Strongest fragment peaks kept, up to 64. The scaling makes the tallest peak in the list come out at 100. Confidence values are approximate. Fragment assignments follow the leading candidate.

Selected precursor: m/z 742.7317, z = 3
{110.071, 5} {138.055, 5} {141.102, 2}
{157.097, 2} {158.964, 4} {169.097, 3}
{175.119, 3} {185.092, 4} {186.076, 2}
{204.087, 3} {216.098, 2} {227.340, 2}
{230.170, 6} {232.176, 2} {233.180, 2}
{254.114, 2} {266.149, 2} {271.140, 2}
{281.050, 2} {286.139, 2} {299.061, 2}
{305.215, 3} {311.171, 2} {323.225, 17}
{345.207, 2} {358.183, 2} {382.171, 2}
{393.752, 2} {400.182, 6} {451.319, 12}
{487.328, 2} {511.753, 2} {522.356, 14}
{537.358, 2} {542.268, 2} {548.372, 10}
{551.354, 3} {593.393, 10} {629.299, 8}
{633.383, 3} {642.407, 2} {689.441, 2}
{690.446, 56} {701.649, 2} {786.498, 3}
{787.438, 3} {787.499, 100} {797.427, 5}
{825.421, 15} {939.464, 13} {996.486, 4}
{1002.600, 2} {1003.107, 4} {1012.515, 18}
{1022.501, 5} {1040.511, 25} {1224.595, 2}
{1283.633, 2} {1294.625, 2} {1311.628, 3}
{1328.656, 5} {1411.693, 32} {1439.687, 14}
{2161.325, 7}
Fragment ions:
451.319	y1 +K[TMTpro]
522.356	y2 +A
593.393	y3 +A
690.446	y4 +P
787.499	y5 +P
358.183	b3 +NSR
542.268	b5 +PS
629.299	b6 +S
825.421	b8 +PV
939.464	b9 +N
1040.511	b10 +T
1224.595	b12 +PS
1311.628	b13 +S
1439.687	b14 +Q
1022.501	b10-H2O
511.753	b10-H2O^2+
797.427	a8
1012.515	a10
1283.633	a13
1411.693	a14
141.102	internal-PA-CO
157.097	internal-PS-CO
169.097	internal-PA
185.092	internal-PS
216.098	internal-NT
266.149	internal-PPA
286.139	internal-TPS
311.171	internal-PVN
400.182	internal-NTPS
305.215	intact tag
ID: NSRPSSPVNTPSSQPPAAK[TMTpro]
How sure: firm, 99%
Calculated mass: 2225.1725 Da | Share of listed intensity explained: 75% | Backbone bonds with an ion: 13 of 18 | Organism: Rattus norvegicus | Observed mass: 2225.173 Da | Residues the ladder does not order: N1-R3, P4-S5, P7-V8, P11-S12

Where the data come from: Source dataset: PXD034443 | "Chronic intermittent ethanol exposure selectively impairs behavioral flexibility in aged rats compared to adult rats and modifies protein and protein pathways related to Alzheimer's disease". The sample under study is from Rattus norvegicus. The sample: material: hippocampus; time: young adult (8 weeks old at start); tmt mix: ethanol gavage and water gavage rats; fraction: 17. Enzyme used for proteolysis: trypsin. The measurements were made on Q Exactive HF.